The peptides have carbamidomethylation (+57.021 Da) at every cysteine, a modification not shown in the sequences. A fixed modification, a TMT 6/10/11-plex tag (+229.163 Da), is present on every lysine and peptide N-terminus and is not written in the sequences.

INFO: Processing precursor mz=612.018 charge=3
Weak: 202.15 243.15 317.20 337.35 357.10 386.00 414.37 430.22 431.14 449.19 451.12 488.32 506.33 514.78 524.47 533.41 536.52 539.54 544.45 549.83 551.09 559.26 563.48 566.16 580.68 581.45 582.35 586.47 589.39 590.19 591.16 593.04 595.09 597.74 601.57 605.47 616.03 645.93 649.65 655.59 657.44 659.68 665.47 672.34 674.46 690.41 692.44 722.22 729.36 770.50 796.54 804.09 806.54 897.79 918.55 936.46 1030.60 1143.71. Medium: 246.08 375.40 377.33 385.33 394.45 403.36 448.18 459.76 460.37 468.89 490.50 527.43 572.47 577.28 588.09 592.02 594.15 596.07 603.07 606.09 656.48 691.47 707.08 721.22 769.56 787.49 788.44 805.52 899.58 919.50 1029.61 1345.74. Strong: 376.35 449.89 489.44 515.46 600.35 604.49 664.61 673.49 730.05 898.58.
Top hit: ALLELEMNSDLK
Estimated confidence: 99%
Mods: only the fixed ones | Share of listed intensity explained: 71% | Cleavages seen: 10 of 11 | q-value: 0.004 | Organism: Homo sapiens | Stretches of unproven order: A1-L2
Interpreted peaks: 376.35: y1 | 377.33: y1 iso1 | 414.37: b2 | 449.89: b6^2 | 459.76: y6-18^2 | 468.89: y6^2 | 489.44: y2 | 490.50: y2 iso1 | 515.46: b7^2 | 527.43: b3 | 533.41: y7^2 | 572.47: b8^2 | 586.47: y3-18 | 604.49: y3 | 605.47: y3 iso1 | 616.03: b9^2 | 656.48: b4 | 657.44: b4 iso1 | 664.61: b10-18^2 | 673.49: b10^2 | 691.47: y4 | 692.44: y4 iso1 | 721.22: b11-18^2 | 730.05: b11^2 | 769.56: b5 | 770.50: b5 iso1 | 787.49: y5-18 | 788.44: y5-17 | 805.52: y5 | 806.54: y5 iso1 | 898.58: b6 | 899.58: b6 iso1 | 918.55: y6-18 | 919.50: y6-17 | 936.46: y6 | 1029.61: b7 | 1030.60: b7 iso1 | 1143.71: b8 | 1345.74: b10

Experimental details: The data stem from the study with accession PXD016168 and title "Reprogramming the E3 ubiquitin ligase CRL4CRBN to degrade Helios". The specimen is from Homo sapiens. The sample: run type: fraction series; strain: Jurkat; material: cells; health: T-cell acute lymphoblastic leukemia cell line; time: 4 hours; tmt channels: vehicle (DMSO) x3, ALV1 1 µM, ALV2 1 µM; fraction: 24. The protease here was trypsin. Measured on Orbitrap Fusion Lumos (CID). Low-resolution MS/MS; allow 0.5 m/z on fragment masses.